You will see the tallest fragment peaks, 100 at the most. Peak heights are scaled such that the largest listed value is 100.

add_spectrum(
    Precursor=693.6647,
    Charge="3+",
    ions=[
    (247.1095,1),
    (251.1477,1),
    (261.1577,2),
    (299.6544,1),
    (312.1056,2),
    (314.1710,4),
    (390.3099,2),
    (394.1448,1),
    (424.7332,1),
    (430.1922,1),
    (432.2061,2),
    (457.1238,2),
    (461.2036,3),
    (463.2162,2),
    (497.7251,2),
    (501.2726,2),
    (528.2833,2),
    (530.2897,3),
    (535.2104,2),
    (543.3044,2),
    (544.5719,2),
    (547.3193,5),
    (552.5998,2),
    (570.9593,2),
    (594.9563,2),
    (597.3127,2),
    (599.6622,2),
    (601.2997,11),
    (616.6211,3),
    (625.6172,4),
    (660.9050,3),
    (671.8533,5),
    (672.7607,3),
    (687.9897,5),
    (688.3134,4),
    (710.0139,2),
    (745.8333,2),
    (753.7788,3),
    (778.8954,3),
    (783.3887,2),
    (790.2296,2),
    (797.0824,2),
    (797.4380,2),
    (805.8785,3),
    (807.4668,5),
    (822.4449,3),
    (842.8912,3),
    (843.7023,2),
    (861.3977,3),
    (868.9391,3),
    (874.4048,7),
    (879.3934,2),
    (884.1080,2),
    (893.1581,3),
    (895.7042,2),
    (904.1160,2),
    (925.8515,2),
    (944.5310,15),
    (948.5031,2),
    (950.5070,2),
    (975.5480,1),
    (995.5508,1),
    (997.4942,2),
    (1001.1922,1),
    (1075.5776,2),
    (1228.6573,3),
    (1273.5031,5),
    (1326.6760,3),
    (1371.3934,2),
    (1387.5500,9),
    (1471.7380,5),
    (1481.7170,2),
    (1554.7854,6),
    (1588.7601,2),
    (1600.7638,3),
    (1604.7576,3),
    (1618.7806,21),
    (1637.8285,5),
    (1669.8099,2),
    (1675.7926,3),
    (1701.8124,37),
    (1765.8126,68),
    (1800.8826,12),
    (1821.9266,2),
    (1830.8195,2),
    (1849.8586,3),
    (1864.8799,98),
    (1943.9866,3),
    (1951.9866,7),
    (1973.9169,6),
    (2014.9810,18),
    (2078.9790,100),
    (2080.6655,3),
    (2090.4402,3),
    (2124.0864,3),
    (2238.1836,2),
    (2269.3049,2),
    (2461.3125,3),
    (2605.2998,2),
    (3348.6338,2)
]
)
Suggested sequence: DVVM[+15.9949]M[+15.9949]ENFHHIFATLSR - 99%
Modifications: oxidation on M4 and oxidation on M5 | Chemical formula: C91H139N25O27S2 | Calculated mass: 2077.9714 Da | Error: +0.4 ppm | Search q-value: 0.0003 | Taxon: Mus musculus | Order not shown by the fragments: D1-V2, F8-H9, I11-F12, A13-R17
Fragment ions:
mz,ion
2078.9790,precursor
1864.8799,y15
1765.8126,y14
1701.8124,y14-CH4SO
1618.7806,y13
944.5310,y8
1800.8826,y15-CH4SO
874.4048,y14-H2O²⁺
1554.7854,y13-CH4SO
807.4668,y7
547.3193,y5
1471.7380,y12
671.8533,y11²⁺
687.9897,precursor-NH3³⁺
314.1710,b3
1228.6573,y10
1600.7638,y13-H2O
461.2036,b4
530.2897,y5-NH3
394.1448,int(VM[+15.9949]M[+15.9949])

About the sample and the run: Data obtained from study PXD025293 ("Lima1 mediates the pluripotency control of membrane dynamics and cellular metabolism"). Organism(s): Mus musculus. Conditions of this sample: treatment: proximity-dependent biotinylation of Lima1 interactors; extract: anti-biotin antibody enrichment of biotinylated peptides. For digestion, trypsin was used. The measurements were made on timsTOF Pro. Processing: isotope clusters collapsed and converted to charge 1; other peaks left as measured.